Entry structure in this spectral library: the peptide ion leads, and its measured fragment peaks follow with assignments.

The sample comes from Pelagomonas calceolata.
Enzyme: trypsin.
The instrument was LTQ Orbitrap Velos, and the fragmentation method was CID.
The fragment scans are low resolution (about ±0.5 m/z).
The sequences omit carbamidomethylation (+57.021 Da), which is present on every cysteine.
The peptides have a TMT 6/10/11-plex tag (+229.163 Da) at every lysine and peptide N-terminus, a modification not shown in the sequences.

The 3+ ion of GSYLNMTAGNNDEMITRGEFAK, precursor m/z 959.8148
537.33/21 (b3),
594.38/20 (y3),
641.48/34 (y9^2),
642.32/12,
650.41/21 (b4),
697.19/16,
705.67/36 (y17^3),
706.29/75,
707.16/14,
764.47/25 (b5),
765.50/14 (b5 iso1),
780.54/28 (y5),
781.49/13 (y5 iso1),
895.54/25 (b6),
896.50/12 (b6 iso1),
906.29/30 (y14^2),
907.44/17,
927.24/18,
992.27/13 (y16^2),
996.57/22 (b7),
1067.64/14 (b8),
1106.35/13,
1114.56/11 (y18^2),
1115.82/32,
1142.88/26 (b19^2),
1171.43/20 (y19^2),
1238.79/11 (b10),
1251.77/11 (b21^2),
1252.82/26 (y20^2),
1325.03/12,
1325.92/12,
1351.52/11,
1352.48/41,
1353.60/36,
1360.99/100,
1362.17/99,
1363.52/25,
1467.77/31 (b12),
1468.72/16 (b12 iso1),
1469.74/12
Confidence: confident